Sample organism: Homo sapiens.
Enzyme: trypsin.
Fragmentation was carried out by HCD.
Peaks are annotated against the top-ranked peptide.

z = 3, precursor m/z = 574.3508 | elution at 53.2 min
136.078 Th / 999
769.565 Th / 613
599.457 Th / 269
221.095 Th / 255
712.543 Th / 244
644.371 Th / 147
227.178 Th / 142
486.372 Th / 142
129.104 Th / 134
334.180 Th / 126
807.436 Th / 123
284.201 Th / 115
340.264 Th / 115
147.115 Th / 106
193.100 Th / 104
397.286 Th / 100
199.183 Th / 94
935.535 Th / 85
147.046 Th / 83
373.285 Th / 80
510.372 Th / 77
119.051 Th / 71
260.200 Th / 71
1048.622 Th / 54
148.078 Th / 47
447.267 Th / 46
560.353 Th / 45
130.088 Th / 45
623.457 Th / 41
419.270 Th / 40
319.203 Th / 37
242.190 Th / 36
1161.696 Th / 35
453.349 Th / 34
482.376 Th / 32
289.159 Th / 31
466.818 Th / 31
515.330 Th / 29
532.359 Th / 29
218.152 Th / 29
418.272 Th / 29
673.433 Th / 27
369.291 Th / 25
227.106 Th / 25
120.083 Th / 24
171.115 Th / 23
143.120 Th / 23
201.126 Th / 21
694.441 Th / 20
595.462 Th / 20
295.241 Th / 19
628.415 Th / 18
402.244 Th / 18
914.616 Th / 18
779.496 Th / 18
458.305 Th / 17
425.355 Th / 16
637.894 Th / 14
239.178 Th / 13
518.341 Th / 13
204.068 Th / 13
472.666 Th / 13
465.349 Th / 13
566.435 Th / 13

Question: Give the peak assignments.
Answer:
147.115 y1+ +K
218.152 y2+ +A
319.203 y3+ +T
418.272 y4+ +V
644.371 y6+ +PE
807.436 y7+ +Y
935.535 y8+ +K
1048.622 y9+ +L
1161.696 y10+ +L
637.894 y11++ +L
694.441 y12++ +L
779.496 y14++ +GL
221.095 b2+ +YG
334.180 b3+ +L
447.267 b4+ +L
560.353 b5+ +L
673.433 b6+ +L
914.616 b8+ +LK
129.104 y1-H2O+
130.088 y1-NH3+
201.126 y2-NH3+
193.100 a2+
419.270 a4+
532.359 a5+
143.120 internal-GL-CO
171.115 internal-GL
199.183 internal-LL-CO
227.106 internal-PE
227.178 internal-LL
242.190 internal-LK
284.201 internal-GLL
340.264 internal-LLL
397.286 internal-GLLL
453.349 internal-LLLL
518.341 internal-LLKY
136.078 immonium Y

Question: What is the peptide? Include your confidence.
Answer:
1. YGLLLLLKYPEVTAK: 99%

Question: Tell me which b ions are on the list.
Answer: b2, b3, b4, b5, b6 and b8.